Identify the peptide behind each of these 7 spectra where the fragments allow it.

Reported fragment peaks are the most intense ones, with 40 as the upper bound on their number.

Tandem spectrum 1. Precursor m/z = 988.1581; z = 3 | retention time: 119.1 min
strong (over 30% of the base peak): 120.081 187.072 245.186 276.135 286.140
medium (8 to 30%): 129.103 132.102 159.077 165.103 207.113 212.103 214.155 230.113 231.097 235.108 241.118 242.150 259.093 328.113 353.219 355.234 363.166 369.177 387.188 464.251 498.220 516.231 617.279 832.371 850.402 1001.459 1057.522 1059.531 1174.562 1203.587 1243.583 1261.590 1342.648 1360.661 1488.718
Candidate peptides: unassigned

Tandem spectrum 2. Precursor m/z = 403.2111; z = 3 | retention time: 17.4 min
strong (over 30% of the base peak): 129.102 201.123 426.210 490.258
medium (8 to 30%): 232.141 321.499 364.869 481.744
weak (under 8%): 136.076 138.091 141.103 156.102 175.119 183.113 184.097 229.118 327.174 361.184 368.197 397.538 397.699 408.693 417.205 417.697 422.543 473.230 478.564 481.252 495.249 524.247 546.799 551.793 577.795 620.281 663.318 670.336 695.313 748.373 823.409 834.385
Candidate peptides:
  DLKGNRYEGR	confident, 99%
Backbone bonds with an ion: 8 of 9
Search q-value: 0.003
Taxon: Trichoplusia ni
Residues whose order the peaks leave open: N5-R6
Ions assigned: imm Y at 136.076, y1+ at 175.119, a2+ at 201.123, b2+ at 229.118, y2+ at 232.141, y8+++ at 327.174, y3+ at 361.184, y9+++ at 364.869, p-NH3+++ at 397.538, y6++ at 397.699, y7-H2O++ at 417.205, y7-NH3++ at 417.697, y7++ at 426.210, y8-H2O++ at 481.252, y8-NH3++ at 481.744, y8++ at 490.258, y4+ at 524.247, y9++ at 546.799, y5-NH3+ at 663.318, y7-NH3+ at 834.385

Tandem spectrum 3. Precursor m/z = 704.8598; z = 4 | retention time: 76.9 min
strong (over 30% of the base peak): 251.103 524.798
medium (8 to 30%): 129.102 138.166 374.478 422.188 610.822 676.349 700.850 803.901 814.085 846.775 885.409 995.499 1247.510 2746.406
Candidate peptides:
  DYVFRNLSSKEQEGDVRSRFSPSL	possible, 60%
  anything else	possible, 40%
Ions assigned: a2+ at 251.103, y9++ at 524.798, y11++ at 610.822, y14++ at 803.901, y22+++ at 846.775, b8+ at 995.499

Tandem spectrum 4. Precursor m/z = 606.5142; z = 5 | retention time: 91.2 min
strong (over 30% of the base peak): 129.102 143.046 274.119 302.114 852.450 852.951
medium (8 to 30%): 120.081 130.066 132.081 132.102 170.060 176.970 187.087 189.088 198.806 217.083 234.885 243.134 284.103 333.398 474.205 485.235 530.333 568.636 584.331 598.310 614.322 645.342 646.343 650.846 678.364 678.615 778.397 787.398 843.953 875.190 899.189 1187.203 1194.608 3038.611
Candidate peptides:
  DWQAKEGLFIHPGELLPHQHPIHSEL	probable, 90%
Backbone bonds with an ion: 6 of 25
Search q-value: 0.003
Taxon: Trichoplusia ni
Residues whose order the peaks leave open: D1-W2, Q3-I10, P12-L16, P17-I22, H23-E25
Ions assigned: imm F at 120.081, y1+ at 132.102, internal SE-CO at 189.088, internal SE at 217.083, y2-H2O+ at 243.134, a2+ at 274.119, b2-H2O+ at 284.103, b2+ at 302.114, y4+ at 485.235, y15+++ at 568.636, y16+++ at 614.322, y11-H2O++ at 645.342, y15++ at 852.450, y15++ iso1 at 852.951, y10+ at 1194.608

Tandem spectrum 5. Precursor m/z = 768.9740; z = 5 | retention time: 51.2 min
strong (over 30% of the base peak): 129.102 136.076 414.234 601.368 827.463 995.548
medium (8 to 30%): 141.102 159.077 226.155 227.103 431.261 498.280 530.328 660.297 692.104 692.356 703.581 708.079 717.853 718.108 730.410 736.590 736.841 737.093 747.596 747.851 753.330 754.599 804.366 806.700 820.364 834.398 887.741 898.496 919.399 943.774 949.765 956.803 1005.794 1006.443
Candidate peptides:
  DAPKNDNQDYKSEPYKSESGFKSTEPAPEAVGQVK	possible, 60%
  anything else	possible, 40%
Ions assigned: y1-H2O+ at 129.102, imm Y at 136.076, a2+ at 159.077, internal PK at 226.155, internal EP at 227.103, y8++ at 414.234, y4+ at 431.261, y10++ at 498.280, y5+ at 530.328, y6+ at 601.368, y7+ at 730.410, b13++ at 753.330, y8+ at 827.463, y9+ at 898.496, y10+ at 995.548

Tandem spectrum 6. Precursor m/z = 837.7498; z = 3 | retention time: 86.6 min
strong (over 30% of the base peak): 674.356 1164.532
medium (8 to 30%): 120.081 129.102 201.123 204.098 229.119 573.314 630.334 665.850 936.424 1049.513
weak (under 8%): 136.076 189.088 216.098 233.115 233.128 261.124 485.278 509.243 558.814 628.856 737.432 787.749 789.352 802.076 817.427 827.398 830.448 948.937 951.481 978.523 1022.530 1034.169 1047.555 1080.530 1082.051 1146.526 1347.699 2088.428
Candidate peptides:
  DLFTTREWDPPNKAKTPYFNA	possible, 60%
  anything else	possible, 40%
Ions assigned: imm F at 120.081, imm Y at 136.076, a2+ at 201.123, y2+ at 204.098, b2+ at 229.119, internal PY-CO at 233.128, internal PY at 261.124, internal TPYF at 509.243, y12-NH3++ at 665.850, y12++ at 674.356, b14-H2O++ at 827.398, y9-NH3+ at 1022.530, b8+ at 1049.513, b9-H2O+ at 1146.526, b9+ at 1164.532, y12+ at 1347.699

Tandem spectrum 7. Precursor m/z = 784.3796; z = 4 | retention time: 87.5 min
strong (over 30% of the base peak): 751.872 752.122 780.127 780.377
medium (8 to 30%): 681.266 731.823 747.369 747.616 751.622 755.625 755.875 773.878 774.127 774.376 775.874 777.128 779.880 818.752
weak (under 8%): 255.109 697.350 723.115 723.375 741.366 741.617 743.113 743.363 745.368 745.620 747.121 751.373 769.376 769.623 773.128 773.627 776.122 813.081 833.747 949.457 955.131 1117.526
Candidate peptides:
  DRYMDAWNLVSRTYSSRIQRERSNM	possible, 60%
  anything else	possible, 40%
Ions assigned: b2-NH3+ at 255.109, b5+ at 681.266, b12-H2O++ at 745.368, y24++++ at 755.625, y24++++ iso1 at 755.875, y6-H2O+ at 774.376, p-H2O++++ at 779.880, p-NH3++++ at 780.127, p-NH3++++ iso1 at 780.377, y20+++ at 818.752, b20+++ at 833.747, y23+++ at 955.131

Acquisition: The sample was taken from Trichoplusia ni. The proteins were cleaved with Asp-N. Tandem mass spectra were obtained on Orbitrap Exploris 480 by means of HCD fragmentation.